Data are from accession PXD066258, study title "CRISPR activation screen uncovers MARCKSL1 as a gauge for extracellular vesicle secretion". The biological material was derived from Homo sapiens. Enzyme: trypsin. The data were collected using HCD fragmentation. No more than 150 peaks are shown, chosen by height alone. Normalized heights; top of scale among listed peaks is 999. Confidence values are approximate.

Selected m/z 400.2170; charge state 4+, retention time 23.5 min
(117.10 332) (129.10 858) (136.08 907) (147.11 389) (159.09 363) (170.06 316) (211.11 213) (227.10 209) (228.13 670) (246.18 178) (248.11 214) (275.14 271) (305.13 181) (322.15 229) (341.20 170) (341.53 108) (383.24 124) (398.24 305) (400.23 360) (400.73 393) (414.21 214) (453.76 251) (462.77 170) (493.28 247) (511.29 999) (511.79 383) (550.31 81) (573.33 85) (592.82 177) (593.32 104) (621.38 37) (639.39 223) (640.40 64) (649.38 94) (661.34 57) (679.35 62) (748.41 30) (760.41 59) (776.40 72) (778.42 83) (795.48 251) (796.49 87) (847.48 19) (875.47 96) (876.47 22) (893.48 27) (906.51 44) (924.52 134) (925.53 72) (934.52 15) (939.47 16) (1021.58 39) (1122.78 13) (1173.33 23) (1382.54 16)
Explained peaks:
129.10,y1-H2O
136.08,immonium Y
147.11,y1
159.09,immonium W
211.11,b2-NH3
227.10,int(PE)
228.13,b2
246.18,y2
341.20,y9(3+)
341.53,y9(3+) 13C
383.24,y3
398.24,y7(2+)
414.21,b3
453.76,y8-H2O(2+)
462.77,y8(2+)
493.28,y4-H2O
511.29,y4
592.82,y10(2+)
593.32,y10(2+) 13C
639.39,y5
640.40,y5 13C
795.48,y7
796.49,y7 13C
906.51,y8-H2O
924.52,y8
925.53,y8 13C
1021.58,y9
Best candidate: VQWYPEGVKQHVK - 99%
Modifications: none; Molecular formula: C75H112N20O19; Mass error: -1.5 ppm; Matched intensity: 68%; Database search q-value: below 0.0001; Observed mass: 1596.839 Da; Residues whose order the peaks leave open: V1-Q2, G7-V8